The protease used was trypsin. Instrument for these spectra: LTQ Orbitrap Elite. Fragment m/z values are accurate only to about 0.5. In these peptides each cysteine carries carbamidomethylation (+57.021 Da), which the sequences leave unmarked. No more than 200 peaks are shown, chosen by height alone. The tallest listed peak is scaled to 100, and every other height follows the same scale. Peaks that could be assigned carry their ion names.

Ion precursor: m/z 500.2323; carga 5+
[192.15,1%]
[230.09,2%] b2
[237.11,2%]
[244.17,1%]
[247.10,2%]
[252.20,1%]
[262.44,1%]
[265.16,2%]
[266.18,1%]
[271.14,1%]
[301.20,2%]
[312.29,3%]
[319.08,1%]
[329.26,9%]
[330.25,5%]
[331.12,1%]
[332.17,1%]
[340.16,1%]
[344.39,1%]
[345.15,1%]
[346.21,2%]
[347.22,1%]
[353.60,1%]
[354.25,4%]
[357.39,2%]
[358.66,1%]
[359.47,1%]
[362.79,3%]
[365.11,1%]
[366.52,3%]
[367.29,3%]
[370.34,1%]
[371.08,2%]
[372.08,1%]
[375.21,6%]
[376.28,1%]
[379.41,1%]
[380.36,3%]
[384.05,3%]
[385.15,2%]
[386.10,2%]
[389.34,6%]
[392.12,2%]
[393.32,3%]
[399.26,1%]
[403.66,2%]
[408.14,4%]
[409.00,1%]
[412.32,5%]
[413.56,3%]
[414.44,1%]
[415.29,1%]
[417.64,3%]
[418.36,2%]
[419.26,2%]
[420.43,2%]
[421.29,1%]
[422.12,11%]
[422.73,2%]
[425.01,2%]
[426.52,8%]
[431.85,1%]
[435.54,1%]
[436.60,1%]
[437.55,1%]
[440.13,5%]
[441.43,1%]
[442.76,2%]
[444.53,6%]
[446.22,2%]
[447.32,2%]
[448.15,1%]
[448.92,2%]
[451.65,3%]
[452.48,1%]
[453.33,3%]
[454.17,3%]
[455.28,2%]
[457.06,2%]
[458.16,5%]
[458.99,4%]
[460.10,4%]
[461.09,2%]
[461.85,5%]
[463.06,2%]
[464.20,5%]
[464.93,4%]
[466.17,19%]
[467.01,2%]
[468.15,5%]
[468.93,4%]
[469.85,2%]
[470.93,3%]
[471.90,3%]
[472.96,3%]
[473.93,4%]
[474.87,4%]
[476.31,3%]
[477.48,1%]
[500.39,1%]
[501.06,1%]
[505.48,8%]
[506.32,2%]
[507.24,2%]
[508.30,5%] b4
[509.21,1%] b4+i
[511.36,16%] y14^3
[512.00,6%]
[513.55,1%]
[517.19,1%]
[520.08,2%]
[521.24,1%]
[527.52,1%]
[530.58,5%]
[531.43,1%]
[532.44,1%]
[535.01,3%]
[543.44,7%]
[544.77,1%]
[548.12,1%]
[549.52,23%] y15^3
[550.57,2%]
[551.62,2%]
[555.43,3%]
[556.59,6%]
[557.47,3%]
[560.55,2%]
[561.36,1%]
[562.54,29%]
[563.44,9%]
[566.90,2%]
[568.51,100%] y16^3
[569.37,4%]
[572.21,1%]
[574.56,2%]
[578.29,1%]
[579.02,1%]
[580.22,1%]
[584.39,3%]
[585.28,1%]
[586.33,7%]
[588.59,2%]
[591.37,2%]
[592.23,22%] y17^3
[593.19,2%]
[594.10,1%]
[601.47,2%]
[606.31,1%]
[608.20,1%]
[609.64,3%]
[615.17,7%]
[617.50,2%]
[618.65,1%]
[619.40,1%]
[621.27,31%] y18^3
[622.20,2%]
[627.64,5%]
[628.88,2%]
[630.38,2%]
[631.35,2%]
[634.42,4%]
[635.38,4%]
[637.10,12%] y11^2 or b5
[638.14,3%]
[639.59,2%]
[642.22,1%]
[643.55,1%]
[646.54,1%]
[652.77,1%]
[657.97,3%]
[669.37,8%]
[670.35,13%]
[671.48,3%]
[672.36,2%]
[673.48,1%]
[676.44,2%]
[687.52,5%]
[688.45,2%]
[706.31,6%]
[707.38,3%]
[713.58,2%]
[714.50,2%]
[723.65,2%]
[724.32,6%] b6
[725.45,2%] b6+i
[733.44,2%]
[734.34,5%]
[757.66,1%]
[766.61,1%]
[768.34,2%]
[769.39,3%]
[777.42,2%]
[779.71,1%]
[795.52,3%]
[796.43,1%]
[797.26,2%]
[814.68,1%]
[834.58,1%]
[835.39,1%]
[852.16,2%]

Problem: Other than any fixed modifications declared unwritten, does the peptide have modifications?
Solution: Negative.

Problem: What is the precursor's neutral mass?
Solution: The neutral mass is 2496.125 Da, from (m/z − 1.00728) × 5.

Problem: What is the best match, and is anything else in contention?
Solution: KTDYESAGNSATYHGTKGEHTSR
Estimated probability: 95%
Also possible: none in contention

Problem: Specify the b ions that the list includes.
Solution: b2, b4 and b6.

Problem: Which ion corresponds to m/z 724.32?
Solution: The m/z 724.32 peak is b6, meaning the first 6 residues (KTDYES), charge 1+.